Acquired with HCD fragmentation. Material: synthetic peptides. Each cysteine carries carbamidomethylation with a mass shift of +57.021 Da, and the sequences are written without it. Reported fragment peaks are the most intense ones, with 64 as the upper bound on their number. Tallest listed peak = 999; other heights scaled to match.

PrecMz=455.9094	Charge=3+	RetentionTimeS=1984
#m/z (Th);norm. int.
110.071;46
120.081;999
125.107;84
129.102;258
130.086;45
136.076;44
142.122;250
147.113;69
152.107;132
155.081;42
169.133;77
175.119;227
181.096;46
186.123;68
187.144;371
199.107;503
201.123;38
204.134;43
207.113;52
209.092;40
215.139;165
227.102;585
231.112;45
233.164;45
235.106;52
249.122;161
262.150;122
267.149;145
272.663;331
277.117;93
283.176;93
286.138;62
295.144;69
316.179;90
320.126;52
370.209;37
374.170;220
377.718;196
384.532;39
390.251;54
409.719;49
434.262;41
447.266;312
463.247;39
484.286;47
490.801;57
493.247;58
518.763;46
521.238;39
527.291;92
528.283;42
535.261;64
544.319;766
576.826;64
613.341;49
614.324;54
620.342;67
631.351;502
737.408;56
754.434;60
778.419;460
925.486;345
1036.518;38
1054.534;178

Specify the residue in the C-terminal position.
Arginine, symbol R.

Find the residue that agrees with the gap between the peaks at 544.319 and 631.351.
For a gap of 87.032, the match is serine (S), with residue mass 87.032.

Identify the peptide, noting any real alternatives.
LTPEFFSPGKSR
Confidence in the match: confident, 99%

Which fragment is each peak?
| m/z | ion |
|---|---|
| 120.081 | imm(F) |
| 155.081 | internal PG |
| 175.119 | y1 |
| 181.096 | internal TP-H2O |
| 186.123 | internal GK |
| 187.144 | a2 |
| 199.107 | internal TP |
| 207.113 | internal FS-CO |
| 209.092 | internal PE-H2O |
| 215.139 | b2 |
| 227.102 | internal PE |
| 235.106 | internal FS |
| 249.122 | internal EF-CO |
| 262.150 | y2 |
| 267.149 | internal FF-CO |
| 272.663 | y5^2 |
| 277.117 | internal EF |
| 283.176 | internal PGK |
| 295.144 | internal FF |
| 316.179 | y6^2 |
| 370.209 | internal SPGK |
| 374.170 | internal PEF |
| 384.532 | y10^3 |
| 447.266 | y4 |
| 463.247 | y8^2 |
| 518.763 | y9-H2O^2 |
| 521.238 | internal PEFF |
| 527.291 | y5-NH3 |
| 544.319 | y5 |
| 613.341 | y6-H2O |
| 614.324 | y6-NH3 |
| 631.351 | y6 |
| 778.419 | y7 |
| 925.486 | y8 |
| 1036.518 | y9-H2O |
| 1054.534 | y9 |